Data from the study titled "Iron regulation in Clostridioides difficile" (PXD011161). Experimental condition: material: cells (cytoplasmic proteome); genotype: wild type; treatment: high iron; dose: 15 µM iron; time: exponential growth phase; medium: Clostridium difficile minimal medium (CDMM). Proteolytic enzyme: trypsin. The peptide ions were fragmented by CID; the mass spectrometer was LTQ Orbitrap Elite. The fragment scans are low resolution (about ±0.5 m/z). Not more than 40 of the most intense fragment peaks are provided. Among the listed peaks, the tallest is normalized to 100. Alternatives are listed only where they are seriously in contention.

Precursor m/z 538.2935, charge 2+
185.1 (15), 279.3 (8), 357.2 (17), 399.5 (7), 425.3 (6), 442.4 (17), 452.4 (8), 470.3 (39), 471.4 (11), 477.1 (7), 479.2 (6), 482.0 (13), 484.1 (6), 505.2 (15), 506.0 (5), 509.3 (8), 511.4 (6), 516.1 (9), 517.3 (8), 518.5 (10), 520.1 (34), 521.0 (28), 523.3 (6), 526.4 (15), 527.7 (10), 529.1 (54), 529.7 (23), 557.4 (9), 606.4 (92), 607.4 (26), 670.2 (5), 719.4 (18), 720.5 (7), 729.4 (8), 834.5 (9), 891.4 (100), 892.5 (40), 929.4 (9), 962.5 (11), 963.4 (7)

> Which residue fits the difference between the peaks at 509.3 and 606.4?
They sit 97.1 apart, and that matches proline (P) (residue mass 97.1).

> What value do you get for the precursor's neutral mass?
Result 1074.572 Da; calc: (m/z − 1.00728) × 2.

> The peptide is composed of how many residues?
10 residues in total.

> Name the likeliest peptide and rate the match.
LAGDLPSFQK, very strong

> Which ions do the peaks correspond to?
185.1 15 b2
279.3 8 unassigned
357.2 17 b4
399.5 7 unassigned
425.3 6 unassigned
442.4 17 unassigned
452.4 8 b5-H2O
470.3 39 b5
471.4 11 b5 M+1
477.1 7 unassigned
479.2 6 unassigned
482.0 13 y9++
484.1 6 unassigned
505.2 15 unassigned
506.0 5 unassigned
509.3 8 y4
511.4 6 unassigned
516.1 9 unassigned
517.3 8 unassigned
518.5 10 unassigned
520.1 34 unassigned
521.0 28 unassigned
523.3 6 unassigned
526.4 15 unassigned
527.7 10 unassigned
529.1 54 prec-H2O++
529.7 23 unassigned
557.4 9 unassigned
606.4 92 y5
607.4 26 y5 M+1
670.2 5 unassigned
719.4 18 y6
720.5 7 y6 M+1
729.4 8 unassigned
834.5 9 y7
891.4 100 y8
892.5 40 y8 M+1
929.4 9 b9
962.5 11 y9
963.4 7 y9 M+1

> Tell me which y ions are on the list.
y4, y5, y6, y7, y8 and y9.

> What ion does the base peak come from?
Assignment for m/z 891.4: y8, i.e. the last 8 residues (GDLPSFQK), charge 1+.

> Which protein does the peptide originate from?
DMT family transporter (KRQ00_000444, A0A9P4D8E6), residues 32 to 41 (other genes whose proteins hold it: 2).